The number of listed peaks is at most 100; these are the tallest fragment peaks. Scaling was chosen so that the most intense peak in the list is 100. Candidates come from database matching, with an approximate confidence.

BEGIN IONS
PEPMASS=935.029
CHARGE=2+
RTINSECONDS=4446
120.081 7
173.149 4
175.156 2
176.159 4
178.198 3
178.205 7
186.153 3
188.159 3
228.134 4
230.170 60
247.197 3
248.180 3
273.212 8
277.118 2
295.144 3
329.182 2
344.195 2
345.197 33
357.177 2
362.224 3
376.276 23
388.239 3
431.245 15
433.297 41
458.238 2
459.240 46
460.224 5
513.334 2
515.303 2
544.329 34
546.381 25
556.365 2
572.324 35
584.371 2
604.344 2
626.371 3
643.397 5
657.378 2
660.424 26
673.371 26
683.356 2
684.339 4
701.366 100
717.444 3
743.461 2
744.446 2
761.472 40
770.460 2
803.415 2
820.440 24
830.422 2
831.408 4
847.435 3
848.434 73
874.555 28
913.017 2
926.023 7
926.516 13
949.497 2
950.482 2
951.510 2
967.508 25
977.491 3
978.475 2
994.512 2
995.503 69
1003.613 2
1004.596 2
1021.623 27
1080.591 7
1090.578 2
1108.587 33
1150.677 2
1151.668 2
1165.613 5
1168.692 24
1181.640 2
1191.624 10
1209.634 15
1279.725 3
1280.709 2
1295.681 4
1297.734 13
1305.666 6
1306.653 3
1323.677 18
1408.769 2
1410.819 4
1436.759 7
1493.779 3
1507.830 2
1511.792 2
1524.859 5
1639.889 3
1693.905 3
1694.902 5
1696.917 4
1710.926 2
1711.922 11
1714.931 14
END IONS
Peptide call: (tmt)-DNLEFFLTNLGK(tmt) (near certain)
Intensity explained: 88%; Backbone bonds with an ion: 11 of 11; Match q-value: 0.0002; Order taken from the database: none
Peak identities: 701.366 (b4), 848.434 (b5), 995.503 (b6), 230.170 (whole tag), 459.240 (b2), 433.297 (y2), 761.472 (y5), 572.324 (b3), 544.329 (a3), 345.197 (b1), 1108.587 (b7), 874.555 (y6), 1021.623 (y7), 673.371 (a4), 660.424 (y4), 967.508 (a6), 546.381 (y3), 820.440 (a5), 1168.692 (y8), 376.276 (y1), 1323.677 (b9), 431.245 (a2), 1209.634 (b8), 1297.734 (y9), 926.516 (p-NH3(2+)), 1191.624 (b8-H2O), 120.081 (imm(F)), 1080.591 (a7), 1436.759 (b10), 926.023 (p-H2O(2+)), 1305.666 (b9-H2O), 1524.859 (y11), 643.397 (y4-NH3), 684.339 (b4-NH3), 1410.819 (y10), 831.408 (b5-NH3), 1295.681 (a9), 228.134 (int(NL)), 977.491 (b6-H2O), 1306.653 (b9-NH3), 1279.725 (y9-H2O), 295.144 (int(FF)), 1493.779 (b11), 978.475 (b6-NH3), 1004.596 (y7-NH3), 830.422 (b5-H2O), 329.182 (int(LTN)), 1181.640 (a8), 1090.578 (b7-H2O), 743.461 (y5-H2O), 1280.709 (y9-NH3), 683.356 (b4-H2O), 357.177 (int(NLE)), 1507.830 (y11-NH3), 1151.668 (y8-NH3), 1408.769 (a10), 277.118 (int(EF)), 1003.613 (y7-H2O), 744.446 (y5-NH3), 1150.677 (y8-H2O)

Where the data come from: Organism of origin: Mus musculus. The sample: run type: fraction series; material: liver; genotype: Hlcs floxed; time: 24 h fasted; tmt mix: eGFP-injected control and iCre-injected Hlcs liver knockout; fraction: 11. The proteins underwent trypsin digestion. MS instrument: Orbitrap Fusion Lumos | fragmentation: HCD.